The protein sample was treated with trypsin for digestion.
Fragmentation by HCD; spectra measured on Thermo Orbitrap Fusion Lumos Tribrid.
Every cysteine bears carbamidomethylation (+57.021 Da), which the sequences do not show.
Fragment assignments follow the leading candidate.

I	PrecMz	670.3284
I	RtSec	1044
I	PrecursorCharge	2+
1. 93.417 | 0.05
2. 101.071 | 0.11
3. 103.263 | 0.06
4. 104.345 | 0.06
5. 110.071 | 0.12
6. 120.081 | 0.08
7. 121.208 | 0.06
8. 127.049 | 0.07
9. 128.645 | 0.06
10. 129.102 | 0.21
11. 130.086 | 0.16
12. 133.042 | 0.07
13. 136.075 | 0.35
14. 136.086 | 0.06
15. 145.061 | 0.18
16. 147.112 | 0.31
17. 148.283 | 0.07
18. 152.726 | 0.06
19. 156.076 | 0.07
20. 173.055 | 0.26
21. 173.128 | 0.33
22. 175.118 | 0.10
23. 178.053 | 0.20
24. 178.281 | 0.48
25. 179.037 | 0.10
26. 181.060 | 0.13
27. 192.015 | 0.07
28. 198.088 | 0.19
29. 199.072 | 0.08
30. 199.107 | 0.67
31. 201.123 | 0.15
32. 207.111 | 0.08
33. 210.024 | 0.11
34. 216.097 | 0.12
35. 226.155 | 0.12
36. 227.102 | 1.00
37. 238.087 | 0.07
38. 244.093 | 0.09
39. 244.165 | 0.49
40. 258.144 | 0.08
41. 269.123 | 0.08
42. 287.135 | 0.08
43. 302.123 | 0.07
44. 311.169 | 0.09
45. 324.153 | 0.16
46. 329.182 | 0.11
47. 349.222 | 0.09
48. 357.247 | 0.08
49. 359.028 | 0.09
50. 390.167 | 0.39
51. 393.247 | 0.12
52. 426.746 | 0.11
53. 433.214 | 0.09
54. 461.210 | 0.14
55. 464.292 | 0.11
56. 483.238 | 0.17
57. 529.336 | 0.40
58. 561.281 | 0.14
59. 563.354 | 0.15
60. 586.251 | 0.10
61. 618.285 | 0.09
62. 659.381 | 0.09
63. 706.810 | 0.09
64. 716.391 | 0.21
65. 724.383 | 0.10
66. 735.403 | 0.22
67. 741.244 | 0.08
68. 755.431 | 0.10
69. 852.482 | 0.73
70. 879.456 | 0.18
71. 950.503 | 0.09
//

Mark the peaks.
y1-H2O at 129.102 | y1-NH3 at 130.086 | Imm-Y at 136.075 | y1 at 147.112 | internal GSA-H2O at 198.088 | a2 at 199.107 | internal GSA at 216.097 | y2-H2O at 226.155 | b2 at 227.102 | y2 at 244.165 | internal GSL at 258.144 | internal AGSL at 329.182 | y3 at 357.247 | b3 at 390.167 | b4 at 461.210 | y7 at 659.381 | y8 at 716.391 | y9 at 879.456 | y10 at 950.503

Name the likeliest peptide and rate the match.
PEYAYGSAGSLPK
Confidence in the match: 99%

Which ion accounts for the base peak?
Identity of m/z 227.102: b2 - the first 2 residues (PE), charge 1+.